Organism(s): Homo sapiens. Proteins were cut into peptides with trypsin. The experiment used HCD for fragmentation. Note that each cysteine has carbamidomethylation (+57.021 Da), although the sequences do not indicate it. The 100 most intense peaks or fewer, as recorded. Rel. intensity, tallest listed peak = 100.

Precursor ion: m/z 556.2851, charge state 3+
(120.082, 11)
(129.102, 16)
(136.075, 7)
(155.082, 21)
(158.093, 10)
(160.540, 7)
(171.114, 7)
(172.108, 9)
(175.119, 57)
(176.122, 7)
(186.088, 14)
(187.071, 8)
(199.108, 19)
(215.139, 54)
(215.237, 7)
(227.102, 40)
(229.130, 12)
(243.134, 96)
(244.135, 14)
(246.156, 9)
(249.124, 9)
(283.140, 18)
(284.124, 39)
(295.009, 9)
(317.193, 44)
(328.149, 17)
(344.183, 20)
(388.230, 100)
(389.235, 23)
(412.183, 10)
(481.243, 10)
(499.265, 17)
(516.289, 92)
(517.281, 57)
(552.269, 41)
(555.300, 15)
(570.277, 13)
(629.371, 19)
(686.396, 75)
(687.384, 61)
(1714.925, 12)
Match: LETPEPGQ[Deamidated]QGLQAAAR [leaning, 65%]; or LETPEPGQQ[Deamidated]GLQAAAR [doubtful, 35%]
The site of the modification is ambiguous.
Observed mass: 1665.833 Da
Annotated peaks (best match): 175.119 [y1]; 246.156 [y2]; 317.193 [y3]; 388.230 [y4]; 516.289 [y5]; 629.371 [y6]; 686.396 [y7]; 243.134 [b2]; 344.183 [b3]; 570.277 [b5]; 158.093 [y1-17]; 229.130 [y2-17]; 499.265 [y5-17]; 552.269 [b5-18]; 215.139 [a2]; 155.082 [int PG]; 171.114 [int GL]; 186.088 [int QG]; 187.071 [int GQ[Deamidated]]; 199.108 [int TP]; 227.102 [int PE]; 284.124 [int EPG]; 328.149 [int ETP]; 412.183 [int PGQ[Deamidated]Q]; 176.122 [y1 M+1]; 244.135 [b2 M+1]; 389.235 [y4 M+1]